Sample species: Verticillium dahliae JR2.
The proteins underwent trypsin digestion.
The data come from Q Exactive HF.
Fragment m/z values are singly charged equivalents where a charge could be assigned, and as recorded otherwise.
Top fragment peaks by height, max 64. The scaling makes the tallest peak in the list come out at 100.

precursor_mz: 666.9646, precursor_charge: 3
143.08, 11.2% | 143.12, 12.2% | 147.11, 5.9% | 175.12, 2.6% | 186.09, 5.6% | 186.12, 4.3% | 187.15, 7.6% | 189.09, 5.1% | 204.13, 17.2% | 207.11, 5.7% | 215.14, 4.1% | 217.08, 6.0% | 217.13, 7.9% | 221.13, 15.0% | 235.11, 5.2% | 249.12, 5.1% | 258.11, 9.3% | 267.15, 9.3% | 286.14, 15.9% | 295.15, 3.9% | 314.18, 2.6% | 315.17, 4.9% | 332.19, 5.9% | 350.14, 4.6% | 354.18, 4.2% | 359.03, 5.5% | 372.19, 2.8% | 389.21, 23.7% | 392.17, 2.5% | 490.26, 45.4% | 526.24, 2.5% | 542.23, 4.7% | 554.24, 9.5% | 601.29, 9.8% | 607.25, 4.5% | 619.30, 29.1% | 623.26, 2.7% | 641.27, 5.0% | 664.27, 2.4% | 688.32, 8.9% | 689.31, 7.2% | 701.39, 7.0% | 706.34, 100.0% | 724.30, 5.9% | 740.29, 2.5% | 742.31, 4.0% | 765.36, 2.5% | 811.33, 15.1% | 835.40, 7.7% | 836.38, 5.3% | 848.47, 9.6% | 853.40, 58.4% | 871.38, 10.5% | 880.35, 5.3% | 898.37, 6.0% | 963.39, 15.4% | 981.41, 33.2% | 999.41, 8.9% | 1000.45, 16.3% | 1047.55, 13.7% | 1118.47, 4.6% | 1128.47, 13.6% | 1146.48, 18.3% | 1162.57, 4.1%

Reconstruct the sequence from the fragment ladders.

Taking the precursor at m/z 666.9646 with its charge of 3+, we get a neutral mass of 1997.872 Da.

y series, reading in from the C-terminus, initial value water plus a proton (19.018):
y1 147.11: +128.09 = K
y2 204.13: +57.02 = G
y3 332.19: +128.06 = Q
y4 389.21: +57.02 = G
y5 490.26: +101.05 = T
y6 619.30: +129.04 = E
y7 706.34: +87.04 = S
y8 853.40: +147.06 = F
Intact peptide (MH+) less the final y ion: 1145.48 = a gap, left open

The b series goes from the N-terminus, and its starting value is a proton (1.007):
b2 143.08: +142.07 = a mass that would fit A + A
b3 258.11: +115.03 = D
b? 607.25: +349.14 = a gap (could be W + Y, in either order)
b? 664.27: +57.02 = G
b? 811.33: +147.06 = F
b? 898.37: +87.04 = S
b? 999.41: +101.04 = T
b? 1146.48: +147.07 = F

Putting the steps together: [gap 142.07]D[gap 349.14]GFSTFFSETGQGK. This is not a full sequence.

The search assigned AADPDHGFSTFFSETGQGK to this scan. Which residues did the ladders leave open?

Gap 142.07 -> AA (142.074)
Gap 349.14 -> PDH (349.139)
The whole peptide comes to 1997.876 Da, against 1997.872 measured.

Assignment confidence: firm, 99%
Ion assignments:
147.11 → y1 +K
204.13 → y2 +G
332.19 → y3 +Q
389.21 → y4 +G
490.26 → y5 +T
619.30 → y6 +E
706.34 → y7 +S
853.40 → y8 +F
765.36 → y14++
143.08 → b2 +AA
258.11 → b3 +D
607.25 → b6 +PDH
664.27 → b7 +G
811.33 → b8 +F
898.37 → b9 +S
999.41 → b10 +T
1146.48 → b11 +F
186.12 → y2-H2O
314.18 → y3-H2O
315.17 → y3-NH3
372.19 → y4-NH3
601.29 → y6-H2O
688.32 → y7-H2O
689.31 → y7-NH3
835.40 → y8-H2O
836.38 → y8-NH3
981.41 → b10-H2O
1128.47 → b11-H2O
186.09 → int. GQ
189.09 → int. ST
207.11 → int. FS-CO
217.08 → int. SE
221.13 → int. TF-CO
235.11 → int. FS
249.12 → int. TF
267.15 → int. FF-CO
295.15 → int. FF
350.14 → int. PDH
554.24 → int. PDHGF
641.27 → int. PDHGFS